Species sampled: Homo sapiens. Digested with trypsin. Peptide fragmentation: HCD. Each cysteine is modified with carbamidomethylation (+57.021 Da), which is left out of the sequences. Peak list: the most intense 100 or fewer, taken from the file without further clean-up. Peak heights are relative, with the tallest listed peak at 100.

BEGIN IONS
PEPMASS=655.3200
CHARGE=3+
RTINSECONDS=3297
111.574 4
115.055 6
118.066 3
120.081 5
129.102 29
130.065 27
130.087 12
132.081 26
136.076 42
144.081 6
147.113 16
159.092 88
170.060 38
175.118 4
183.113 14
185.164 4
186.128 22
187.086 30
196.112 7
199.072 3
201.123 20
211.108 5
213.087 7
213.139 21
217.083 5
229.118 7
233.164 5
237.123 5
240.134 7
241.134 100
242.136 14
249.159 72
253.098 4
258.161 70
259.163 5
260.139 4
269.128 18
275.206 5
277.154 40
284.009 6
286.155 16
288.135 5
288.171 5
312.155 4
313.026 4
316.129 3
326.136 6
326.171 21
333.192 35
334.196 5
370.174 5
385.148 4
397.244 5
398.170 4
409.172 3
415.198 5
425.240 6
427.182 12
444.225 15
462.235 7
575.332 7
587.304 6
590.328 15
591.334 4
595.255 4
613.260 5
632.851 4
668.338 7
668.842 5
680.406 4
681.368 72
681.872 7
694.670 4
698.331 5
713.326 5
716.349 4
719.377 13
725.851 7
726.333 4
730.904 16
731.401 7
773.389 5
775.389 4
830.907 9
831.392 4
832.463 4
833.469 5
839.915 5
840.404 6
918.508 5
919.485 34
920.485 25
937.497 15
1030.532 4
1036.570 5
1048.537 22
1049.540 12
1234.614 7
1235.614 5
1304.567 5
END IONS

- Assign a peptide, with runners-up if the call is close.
  WVEVDTWESLQ[+0.9840]KEWK (0.99)

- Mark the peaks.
  129.102 y1-H2O; 130.087 y1-NH3; 147.113 y1; 159.092 imm(W); 258.161 a2; 259.163 a2 M+1; 286.155 b2; 333.192 y2; 334.196 y2 M+1; 415.198 b3; 444.225 y3-H2O; 462.235 y3; 590.328 y4; 591.334 y4 M+1; 668.338 y10²⁺; 668.842 y10²⁺ M+1; 719.377 y5; 725.851 y11²⁺; 775.389 y12²⁺; 830.907 y13-H2O²⁺; 831.392 y13-NH3²⁺; 832.463 y6; 839.915 y13²⁺; 919.485 y7; 920.485 y7 M+1; 1030.532 y8-H2O; 1048.537 y8; 1049.540 y8 M+1; 1234.614 y9; 1235.614 y9 M+1

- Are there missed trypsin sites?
  1 missed: after K12.

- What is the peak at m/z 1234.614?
  m/z 1234.614 represents y9, namely the last 9 residues (WESLQKEWK), charge 1+.